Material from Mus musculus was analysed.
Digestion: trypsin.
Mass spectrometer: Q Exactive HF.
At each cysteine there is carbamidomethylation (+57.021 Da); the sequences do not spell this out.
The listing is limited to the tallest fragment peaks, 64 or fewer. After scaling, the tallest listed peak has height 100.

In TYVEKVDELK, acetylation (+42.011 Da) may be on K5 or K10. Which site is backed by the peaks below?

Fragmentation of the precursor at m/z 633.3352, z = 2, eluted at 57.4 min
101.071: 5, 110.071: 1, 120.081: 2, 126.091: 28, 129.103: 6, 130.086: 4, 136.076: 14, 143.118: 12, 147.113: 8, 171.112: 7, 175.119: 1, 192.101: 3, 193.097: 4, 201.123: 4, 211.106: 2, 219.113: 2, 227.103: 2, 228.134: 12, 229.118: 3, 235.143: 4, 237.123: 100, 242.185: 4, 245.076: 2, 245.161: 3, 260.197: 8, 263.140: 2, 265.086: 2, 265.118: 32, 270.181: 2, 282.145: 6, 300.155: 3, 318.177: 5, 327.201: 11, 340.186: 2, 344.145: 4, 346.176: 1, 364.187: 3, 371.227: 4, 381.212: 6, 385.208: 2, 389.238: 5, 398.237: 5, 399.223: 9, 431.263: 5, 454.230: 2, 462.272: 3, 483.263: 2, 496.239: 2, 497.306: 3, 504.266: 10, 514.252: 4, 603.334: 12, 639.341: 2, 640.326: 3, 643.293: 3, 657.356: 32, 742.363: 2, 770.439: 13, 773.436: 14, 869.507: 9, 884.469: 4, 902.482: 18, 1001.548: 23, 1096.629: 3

The modification is on K5: TYVEK[Acetyl]VDELK. A modification at K5 accounts for y1 at 147.113, y4 at 504.266 and y5 at 603.334, whereas one at K10 does not.

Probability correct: 99%
Annotation: 237.123: a2 | 265.118: b2 | 126.091: Imm-K(ac)-NH3 | 1001.548: y8 | 902.482: y7 | 136.076: Imm-Y | 773.436: y6 | 603.334: y5 | 143.118: Imm-K(ac) | 504.266: y4 | 399.223: internal VEK[Acetyl] | 147.113: y1 | 260.197: y2 | 129.103: y1-H2O | 282.145: internal EK[Acetyl]-H2O | 381.212: internal VEK[Acetyl]-H2O | 389.238: y3 | 242.185: y2-H2O | 235.143: internal YV-CO | 514.252: internal EK[Acetyl]VD | 371.227: y3-H2O | 130.086: y1-NH3 | 201.123: internal VE-CO | 884.469: y7-H2O | 344.145: internal VDE | 300.155: internal EK[Acetyl] | 229.118: internal VE | 364.187: b3 | 263.140: internal YV | 270.181: internal K[Acetyl]V | 245.076: internal DE | 385.208: internal K[Acetyl]VD | 211.106: internal VE-H2O | 346.176: b3-H2O